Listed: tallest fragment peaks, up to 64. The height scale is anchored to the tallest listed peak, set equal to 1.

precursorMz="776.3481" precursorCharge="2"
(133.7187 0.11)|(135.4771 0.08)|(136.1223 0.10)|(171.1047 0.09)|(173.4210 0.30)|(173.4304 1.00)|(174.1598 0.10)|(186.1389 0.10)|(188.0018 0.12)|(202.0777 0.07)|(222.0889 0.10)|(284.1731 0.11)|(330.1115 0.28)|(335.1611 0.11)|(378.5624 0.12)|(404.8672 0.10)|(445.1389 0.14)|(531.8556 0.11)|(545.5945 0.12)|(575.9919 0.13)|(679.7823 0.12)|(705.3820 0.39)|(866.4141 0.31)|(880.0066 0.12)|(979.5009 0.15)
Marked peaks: y2 at 284.17; b3 at 330.11; b4 at 445.14; y8 at 866.41; y9 at 979.50
Rank 1: (pyro)-QAM(ox)DQISGGFFSHK, probability 90%
Mods: cyclisation to pyroglutamate on the N-terminus and oxidation on M3
Molecular formula: C68H98N18O22S
Monoisotopic mass: 1550.6824 Da
Error: -0.5 ppm
Share of listed intensity explained: 22%
Bonds covered: 5 of 13
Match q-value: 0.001
From protein: Alpha-1,4 glucan phosphorylase (pygma, B5DG55)
Location: 742-755
Protein's organism: Salmo salar

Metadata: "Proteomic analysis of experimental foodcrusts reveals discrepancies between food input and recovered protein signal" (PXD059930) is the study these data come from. The digestion used trypsin. Data were collected with HCD fragmentation on Orbitrap Fusion.